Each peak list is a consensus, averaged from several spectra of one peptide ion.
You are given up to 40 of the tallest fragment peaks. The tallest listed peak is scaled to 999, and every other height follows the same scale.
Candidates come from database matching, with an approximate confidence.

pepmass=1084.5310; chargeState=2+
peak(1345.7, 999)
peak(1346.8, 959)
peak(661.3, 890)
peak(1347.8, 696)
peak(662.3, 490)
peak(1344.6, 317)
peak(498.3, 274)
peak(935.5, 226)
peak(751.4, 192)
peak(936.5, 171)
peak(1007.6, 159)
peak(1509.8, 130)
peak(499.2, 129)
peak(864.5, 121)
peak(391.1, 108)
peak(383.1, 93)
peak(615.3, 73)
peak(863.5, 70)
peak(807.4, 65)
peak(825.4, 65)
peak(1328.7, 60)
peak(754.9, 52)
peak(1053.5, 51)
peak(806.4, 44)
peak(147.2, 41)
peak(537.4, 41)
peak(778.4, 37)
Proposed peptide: Q[-17.0265]ITGNYYPELAALN[+0.9840]VENFK [0.70]; or Q[-17.0265]ITGNYYPELAALNVEN[+0.9840]FK [0.10]; or Q[-17.0265]ITGN[+0.9840]YYPELAALNVENFK [0.05]
Fragment assignments (first sequence): y1 (147.2) | y4 (537.4) | y6 (751.4) | y7 (864.5) | y8 (935.5) | y12 (1345.7) | y13 2+ (754.9) | b4 (383.1) | y3-NH3 (391.1) | y12-NH3 (1328.7) | b7-NH3 (806.4) | y8 iso1 (936.5) | y12 iso1 (1346.8)

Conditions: The specimen is from Escherichia coli. Fragmentation technique: HCD. Fragment m/z values are accurate only to about 0.5.